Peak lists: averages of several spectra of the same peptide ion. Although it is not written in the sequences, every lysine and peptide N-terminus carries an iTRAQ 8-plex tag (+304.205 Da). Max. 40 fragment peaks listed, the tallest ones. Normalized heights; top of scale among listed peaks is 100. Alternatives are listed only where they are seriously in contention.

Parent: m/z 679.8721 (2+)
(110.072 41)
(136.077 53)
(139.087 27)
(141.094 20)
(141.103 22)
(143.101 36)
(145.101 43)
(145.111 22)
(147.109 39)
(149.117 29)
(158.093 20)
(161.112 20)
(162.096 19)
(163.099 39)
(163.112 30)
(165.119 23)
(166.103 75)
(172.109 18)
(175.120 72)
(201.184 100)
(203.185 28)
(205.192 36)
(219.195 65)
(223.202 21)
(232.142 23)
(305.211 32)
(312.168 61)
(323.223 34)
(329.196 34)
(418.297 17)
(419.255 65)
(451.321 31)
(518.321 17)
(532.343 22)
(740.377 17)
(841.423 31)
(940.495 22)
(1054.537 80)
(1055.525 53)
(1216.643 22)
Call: NVTFTYPGR (99%)
Chemical formula: C55[13C]7H95N16[15N]O17 | Bonds covered: 6 of 8 | Order not fixed by the main ion series: F4-Y6
Explained peaks: y1 (175.120), b1 (419.255), y3-NH3 (312.168), imm(Y) (136.077), y3 (329.196), whole tag (305.211), y7 (841.423), y2 (232.142), y8 (940.495), y1-NH3 (158.093), y6 (740.377)

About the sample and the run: The biological material was derived from Escherichia coli. Fragmentation = HCD.